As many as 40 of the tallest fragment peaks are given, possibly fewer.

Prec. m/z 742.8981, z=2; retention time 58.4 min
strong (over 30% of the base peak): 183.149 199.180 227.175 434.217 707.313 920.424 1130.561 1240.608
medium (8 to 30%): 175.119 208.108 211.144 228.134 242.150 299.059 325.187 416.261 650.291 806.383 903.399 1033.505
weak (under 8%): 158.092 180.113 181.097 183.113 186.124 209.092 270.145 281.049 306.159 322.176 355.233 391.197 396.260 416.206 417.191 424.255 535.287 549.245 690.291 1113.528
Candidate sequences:
1. ILQPINVGTDQMR 0.99
Modifications: none | Explained intensity: 87% | Backbone bonds with an ion: 11 of 12 | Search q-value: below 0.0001 | Neutral mass: 1483.782 Da | Stretches of unproven order: none
Fragment matches: y10 at 1130.561; y6 at 707.313; a2 at 199.180; y3 at 434.217; y8 at 920.424; int PI-CO at 183.149; y11-H2O at 1240.608; b2 at 227.175; y7 at 806.383; int PIN at 325.187; y1 at 175.119; y9 at 1033.505; int LQ at 242.150; int PI at 211.144; int IN at 228.134; y8-NH3 at 903.399; y5 at 650.291; y4 at 549.245; y3-H2O at 416.206; b3 at 355.233; y1-NH3 at 158.092; int PINV at 424.255; y6-NH3 at 690.291; y3-NH3 at 417.191; y2 at 306.159; y10-NH3 at 1113.528

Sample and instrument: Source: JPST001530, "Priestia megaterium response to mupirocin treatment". The sample was obtained from Priestia megaterium NBRC 15308 = ATCC 14581. The sample: strain: NBRC 15308 (ATCC 14581). Proteolysis was carried out with trypsin. Instrument for these spectra: Q Exactive.